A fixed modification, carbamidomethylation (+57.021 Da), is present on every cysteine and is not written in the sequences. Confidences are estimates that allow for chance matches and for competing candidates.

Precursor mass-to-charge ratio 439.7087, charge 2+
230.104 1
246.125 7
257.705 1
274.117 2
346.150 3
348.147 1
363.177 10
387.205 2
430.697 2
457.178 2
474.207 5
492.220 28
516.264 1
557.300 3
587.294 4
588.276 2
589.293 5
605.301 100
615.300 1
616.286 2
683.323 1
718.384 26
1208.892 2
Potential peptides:
* CLLEMGR [99%]
Elemental formula: C35H63N11O11S2
Precursor error: -13.8 ppm
Share of listed intensity explained: 89%
Bonds covered: 4 of 6
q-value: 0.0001
Order not fixed by the main ion series: M5-R7
Ions assigned:
- 605.301: y5
- 492.220: y4
- 718.384: y6
- 363.177: y3
- 246.125: a2
- 474.207: y4-H2O
- 587.294: y5-H2O
- 346.150: y3-NH3
- 274.117: b2
- 588.276: y5-NH3
- 387.205: b3

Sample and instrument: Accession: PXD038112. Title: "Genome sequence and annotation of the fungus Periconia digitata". Species: Periconia digitata. The peptides come from proteins digested with trypsin. Mass spectrometer: timsTOF Pro.